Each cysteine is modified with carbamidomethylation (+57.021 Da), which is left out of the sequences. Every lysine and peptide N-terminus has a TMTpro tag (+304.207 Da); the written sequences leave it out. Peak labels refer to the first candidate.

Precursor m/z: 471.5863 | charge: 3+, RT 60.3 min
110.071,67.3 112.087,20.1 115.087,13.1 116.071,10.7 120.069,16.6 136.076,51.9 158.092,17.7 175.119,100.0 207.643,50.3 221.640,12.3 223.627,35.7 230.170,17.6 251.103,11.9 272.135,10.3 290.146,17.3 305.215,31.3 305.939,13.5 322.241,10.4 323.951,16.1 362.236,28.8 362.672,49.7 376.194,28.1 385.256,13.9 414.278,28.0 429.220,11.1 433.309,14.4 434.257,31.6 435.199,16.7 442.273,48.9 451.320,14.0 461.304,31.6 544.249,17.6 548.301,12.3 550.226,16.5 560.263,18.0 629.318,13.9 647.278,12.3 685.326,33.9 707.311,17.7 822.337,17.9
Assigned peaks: 175.12: y1+, 290.15: y2+, 223.63: y3++, 362.67: y5++, 362.24: b1+, 461.30: b2+, 158.09: y1-NH3+, 272.14: y2-H2O+, 429.22: y3-NH3+, 544.25: y4-NH3+, 707.31: y5-NH3+, 822.34: y6-NH3+, 433.31: a2+, 435.20: int YDR, 550.23: int DYDR, 112.09: immonium R-NH3, 136.08: immonium Y, 305.22: cleaved tag
Candidates: {"GVIDYDRDR": 0.99}
Modified residues: only the fixed ones
Mass error: -0.7 ppm
Taxon: Homo sapiens
Measured neutral mass: 1411.737 Da
Residues whose order the peaks leave open: I3-D4, Y5-D6

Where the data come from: Origin (species): Homo sapiens. Digestion: trypsin. Instrument and fragmentation method: Orbitrap Exploris 480, HCD.